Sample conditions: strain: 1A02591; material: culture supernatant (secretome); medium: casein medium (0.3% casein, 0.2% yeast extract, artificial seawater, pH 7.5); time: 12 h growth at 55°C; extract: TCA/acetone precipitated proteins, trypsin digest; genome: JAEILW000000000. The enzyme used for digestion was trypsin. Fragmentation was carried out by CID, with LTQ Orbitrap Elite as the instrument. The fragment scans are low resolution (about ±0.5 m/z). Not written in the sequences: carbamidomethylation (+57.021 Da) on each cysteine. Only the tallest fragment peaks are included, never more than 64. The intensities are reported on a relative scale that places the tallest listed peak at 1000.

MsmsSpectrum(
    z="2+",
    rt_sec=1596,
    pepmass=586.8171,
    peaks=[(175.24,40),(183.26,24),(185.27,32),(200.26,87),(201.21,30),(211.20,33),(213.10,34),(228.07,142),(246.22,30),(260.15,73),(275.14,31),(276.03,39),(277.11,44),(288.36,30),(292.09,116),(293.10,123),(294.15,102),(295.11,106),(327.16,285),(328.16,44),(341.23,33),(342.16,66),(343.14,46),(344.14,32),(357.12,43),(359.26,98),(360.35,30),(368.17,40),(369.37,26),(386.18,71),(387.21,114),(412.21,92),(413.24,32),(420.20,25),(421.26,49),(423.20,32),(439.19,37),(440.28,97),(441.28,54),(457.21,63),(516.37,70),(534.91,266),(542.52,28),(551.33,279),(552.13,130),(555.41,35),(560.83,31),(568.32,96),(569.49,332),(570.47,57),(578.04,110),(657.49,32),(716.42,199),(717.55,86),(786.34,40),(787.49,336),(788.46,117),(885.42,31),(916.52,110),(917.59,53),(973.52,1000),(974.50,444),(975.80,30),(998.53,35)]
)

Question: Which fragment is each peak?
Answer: [(175.24, "y1+"), (183.26, "b2-NH3+"), (200.26, "b2+"), (288.36, "y2+"), (368.17, "b4-H2O+"), (386.18, "b4+"), (387.21, "y3+"), (439.19, "b5-H2O+"), (440.28, "b5-NH3+"), (457.21, "b5+"), (516.37, "y4+"), (551.33, "y10++"), (568.32, "b6-H2O+"), (578.04, "parent-H2O++"), (657.49, "b7+"), (716.42, "y6+"), (717.55, "y6+ 13C"), (786.34, "b8+"), (787.49, "y7+"), (788.46, "y7+ 13C"), (885.42, "b9+"), (916.52, "y8+"), (917.59, "y8+ 13C"), (973.52, "y9+"), (974.50, "y9+ 13C"), (998.53, "b10+")]

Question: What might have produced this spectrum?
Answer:
1) AKGEAEAEVIR, very strong, 99%

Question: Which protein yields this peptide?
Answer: Flotillin (HNR31_003644, A0A7V9ZA20), residues 374 to 384.

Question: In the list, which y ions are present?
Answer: y1, y2, y3, y4, y6, y7, y8, y9 and y10.

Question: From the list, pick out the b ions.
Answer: b2, b4, b5, b7, b8, b9 and b10.

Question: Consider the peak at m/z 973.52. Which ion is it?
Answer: Ion: y9+. m/z: 973.52. Corresponds to the last 9 residues (GEAEAEVIR), charge 1+.